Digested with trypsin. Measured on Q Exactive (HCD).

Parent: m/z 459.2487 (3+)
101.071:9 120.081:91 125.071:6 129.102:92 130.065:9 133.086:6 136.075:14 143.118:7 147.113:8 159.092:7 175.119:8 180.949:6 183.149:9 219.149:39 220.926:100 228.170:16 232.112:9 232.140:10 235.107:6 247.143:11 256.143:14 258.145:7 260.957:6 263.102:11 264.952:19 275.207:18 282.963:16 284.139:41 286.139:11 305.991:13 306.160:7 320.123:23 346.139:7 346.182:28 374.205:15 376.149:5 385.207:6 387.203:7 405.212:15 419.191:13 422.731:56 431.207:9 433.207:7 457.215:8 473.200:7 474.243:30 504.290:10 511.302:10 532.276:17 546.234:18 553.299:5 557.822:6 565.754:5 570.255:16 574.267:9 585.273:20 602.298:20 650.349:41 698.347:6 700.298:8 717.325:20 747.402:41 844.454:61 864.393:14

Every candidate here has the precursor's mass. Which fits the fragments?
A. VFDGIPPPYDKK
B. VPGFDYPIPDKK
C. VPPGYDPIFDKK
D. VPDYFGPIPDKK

Result: A, VFDGIPPPYDKK. In terms of matched b and y ions, the counts are 11 for A, 2 for B, 2 for C and 2 for D.

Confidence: very strong, 99%
Assignments: 147.113 -> y1 +K; 275.207 -> y2 +K; 553.299 -> y4 +YD; 650.349 -> y5 +P; 747.402 -> y6 +P; 374.205 -> y6++; 844.454 -> y7 +P; 422.731 -> y7++; 247.143 -> b2 +VF; 419.191 -> b4 +DG; 532.276 -> b5 +I; 129.102 -> y1-H2O; 219.149 -> a2; 286.139 -> int DGI; 320.123 -> int FDG; 376.149 -> int PYD; 433.207 -> int FDGI; 473.200 -> int PPYD; 570.255 -> int PPPYD; 698.347 -> int PPPYDK; 120.081 -> imm. F; 136.075 -> imm. Y
Likely also present: KVPWFDQQNGR/3 at m/z 458.90, with 175.119 -> y1; 228.170 -> b2; 232.140 -> y2; 346.182 -> y3; 474.243 -> y4; 511.302 -> b4; 602.298 -> y5; 717.325 -> y6; 864.393 -> y7